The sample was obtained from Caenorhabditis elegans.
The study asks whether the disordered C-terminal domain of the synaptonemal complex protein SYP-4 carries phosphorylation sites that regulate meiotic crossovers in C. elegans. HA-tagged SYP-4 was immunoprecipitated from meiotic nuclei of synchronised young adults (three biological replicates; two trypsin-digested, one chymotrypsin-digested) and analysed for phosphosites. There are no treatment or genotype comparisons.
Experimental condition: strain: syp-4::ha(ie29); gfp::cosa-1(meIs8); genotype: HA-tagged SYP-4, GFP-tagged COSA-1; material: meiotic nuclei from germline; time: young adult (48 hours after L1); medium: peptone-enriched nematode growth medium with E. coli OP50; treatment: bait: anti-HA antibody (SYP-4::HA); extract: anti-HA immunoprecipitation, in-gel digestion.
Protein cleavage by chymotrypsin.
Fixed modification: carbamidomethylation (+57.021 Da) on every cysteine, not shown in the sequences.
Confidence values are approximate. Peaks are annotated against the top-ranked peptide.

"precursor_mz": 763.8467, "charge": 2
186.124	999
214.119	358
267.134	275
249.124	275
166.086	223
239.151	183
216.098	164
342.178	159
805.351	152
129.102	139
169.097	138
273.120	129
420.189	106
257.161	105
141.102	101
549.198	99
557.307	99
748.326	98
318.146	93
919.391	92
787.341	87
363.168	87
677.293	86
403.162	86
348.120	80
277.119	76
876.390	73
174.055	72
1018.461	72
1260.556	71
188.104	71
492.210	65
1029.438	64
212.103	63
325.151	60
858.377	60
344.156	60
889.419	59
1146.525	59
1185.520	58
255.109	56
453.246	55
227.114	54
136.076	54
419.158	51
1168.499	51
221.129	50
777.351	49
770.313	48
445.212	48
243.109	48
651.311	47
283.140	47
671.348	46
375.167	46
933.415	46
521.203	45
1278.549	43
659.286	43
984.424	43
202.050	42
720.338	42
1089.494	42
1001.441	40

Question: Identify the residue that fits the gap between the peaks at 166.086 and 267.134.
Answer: The difference is 101.048, which corresponds to threonine (T), residue mass 101.048.

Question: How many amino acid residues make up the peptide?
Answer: The peptide is 13 residues long.

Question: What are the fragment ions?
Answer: 166.086 -> y(1) +F; 267.134 -> y(2) +T; 1185.520 -> y(10); 214.119 -> b(2) +NV; 342.178 -> b(3) +Q; 557.307 -> b(5) +KS; 671.348 -> b(6) +N; 889.419 -> b(7) +W[+31.9898]; 445.212 -> b(7)^2; 1018.461 -> b(8) +E; 1089.494 -> b(9) +A; 1146.525 -> b(10) +G; 1260.556 -> b(11) +N; 249.124 -> y(2)-H2O; 363.168 -> y(3)-H2O; 420.189 -> y(4)-H2O; 492.210 -> y(5)-NH3; 1168.499 -> y(10)-NH3; 325.151 -> b(3)-NH3; 453.246 -> b(4)-NH3; 1001.441 -> b(8)-NH3; 186.124 -> a(2); 188.104 -> internal-NT-CO; 216.098 -> internal-NT; 243.109 -> internal-AGN; 255.109 -> internal-GNT-H2O; 257.161 -> internal-QK; 273.120 -> internal-GNT; 344.156 -> internal-AGNT; 348.120 -> internal-W[+31.9898]E; 419.158 -> internal-W[+31.9898]EA; 549.198 -> internal-SNW[+31.9898]E

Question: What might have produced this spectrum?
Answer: NVQKSNW[+31.9898]EAGNTF [0.90]